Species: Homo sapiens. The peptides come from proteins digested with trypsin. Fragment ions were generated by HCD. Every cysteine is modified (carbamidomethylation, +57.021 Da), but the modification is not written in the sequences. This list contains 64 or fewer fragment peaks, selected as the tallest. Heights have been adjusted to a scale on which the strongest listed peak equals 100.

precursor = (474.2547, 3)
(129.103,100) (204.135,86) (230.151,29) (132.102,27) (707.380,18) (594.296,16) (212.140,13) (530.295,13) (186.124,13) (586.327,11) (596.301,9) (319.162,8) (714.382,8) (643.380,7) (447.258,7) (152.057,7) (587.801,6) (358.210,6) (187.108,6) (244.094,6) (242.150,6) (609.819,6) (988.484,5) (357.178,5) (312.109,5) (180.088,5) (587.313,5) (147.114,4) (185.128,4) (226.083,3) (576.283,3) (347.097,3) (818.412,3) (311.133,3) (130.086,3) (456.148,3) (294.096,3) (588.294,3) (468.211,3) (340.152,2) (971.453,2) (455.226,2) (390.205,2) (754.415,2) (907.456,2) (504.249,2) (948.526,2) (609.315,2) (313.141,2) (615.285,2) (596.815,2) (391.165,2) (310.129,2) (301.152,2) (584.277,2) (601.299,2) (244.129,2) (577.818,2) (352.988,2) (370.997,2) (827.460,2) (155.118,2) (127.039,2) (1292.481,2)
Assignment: TKQDIQIM[Oxidation]KDGK (confidence 99%)
Formula: C59H105N17O21S
Protein: Serine protease inhibitor Kazal-type 4 (SPINK4, O60575)
Protein positions: 74-85
Measured neutral mass: 1419.742 Da
Ion assignments:
129.103 y1-H2O
130.086 y1-NH3
147.114 y1
186.124 y2-H2O
187.108 y2-NH3
204.135 y2
212.140 b2-H2O
230.151 b2
242.150 internal IQ
244.094 internal QD
244.129 internal KD
301.152 y3-H2O
319.162 y3
357.178 internal QDI
358.210 b3
391.165 internal M[Oxidation]KD
447.258 y4
455.226 b4-H2O
504.249 internal IM[Oxidation]KD
530.295 y5-CH4SO
576.283 y5-H2O
586.327 b5
587.801 y10-NH3 2+
594.296 y5
596.301 y10 2+
609.315 b10 2+
643.380 y6-CH4SO
707.380 y6
714.382 b6
818.412 y7-NH3
827.460 b7
948.526 y8